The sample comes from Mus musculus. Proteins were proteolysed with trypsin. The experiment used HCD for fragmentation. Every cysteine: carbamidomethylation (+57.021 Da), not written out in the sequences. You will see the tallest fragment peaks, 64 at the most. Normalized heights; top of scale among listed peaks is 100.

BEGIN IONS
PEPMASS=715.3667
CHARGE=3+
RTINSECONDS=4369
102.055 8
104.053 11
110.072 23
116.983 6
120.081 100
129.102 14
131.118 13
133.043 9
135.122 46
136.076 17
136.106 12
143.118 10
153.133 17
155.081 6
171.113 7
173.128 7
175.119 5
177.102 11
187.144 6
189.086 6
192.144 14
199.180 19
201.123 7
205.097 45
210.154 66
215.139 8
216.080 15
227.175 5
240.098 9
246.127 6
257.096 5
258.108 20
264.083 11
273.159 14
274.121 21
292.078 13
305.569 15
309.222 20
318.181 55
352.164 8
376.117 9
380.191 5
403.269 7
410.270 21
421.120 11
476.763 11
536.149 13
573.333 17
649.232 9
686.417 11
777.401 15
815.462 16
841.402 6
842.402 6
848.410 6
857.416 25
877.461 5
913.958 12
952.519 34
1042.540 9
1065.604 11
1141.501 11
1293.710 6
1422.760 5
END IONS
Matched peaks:
102.055: E immonium
104.053: M immonium
110.072: H immonium
120.081: F immonium
133.043: C(cam) immonium
135.122: y1-H2O
136.076: Y immonium
136.106: y1-NH3
143.118: int. GI-CO
153.133: y1
171.113: int. GI
173.128: int. TV-CO
177.102: a2
192.144: y2-H2O
199.180: int. II-CO
201.123: int. TV
205.097: b2
210.154: y2
227.175: int. II
246.127: int. IC-CO
264.083: int. CM-CO
274.121: int. IC
292.078: int. CM
309.222: y3
318.181: b3
376.117: int. MED
380.191: int. IHE
410.270: y4
421.120: int. CME
476.763: y8²⁺
536.149: int. CMED
573.333: y5
686.417: y6
777.401: y13²⁺
815.462: y7
848.410: y14-H2O²⁺
857.416: y14²⁺
913.958: y15²⁺
952.519: y8
1065.604: y9
1293.710: y11
1422.760: y12
Candidates:
* FGIICMEDLIHEIYTVGK[Label:13C(6)] | confident, 99%
Modified residues: a heavy SILAC label on K18 | Backbone bonds with an ion: 15 of 17 | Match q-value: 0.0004 | Protein match: Large ribosomal subunit protein uL30 (Rpl7, P14148) | Location: 204-221 | Protein's organism: Mus musculus | Neutral mass: 2143.078 Da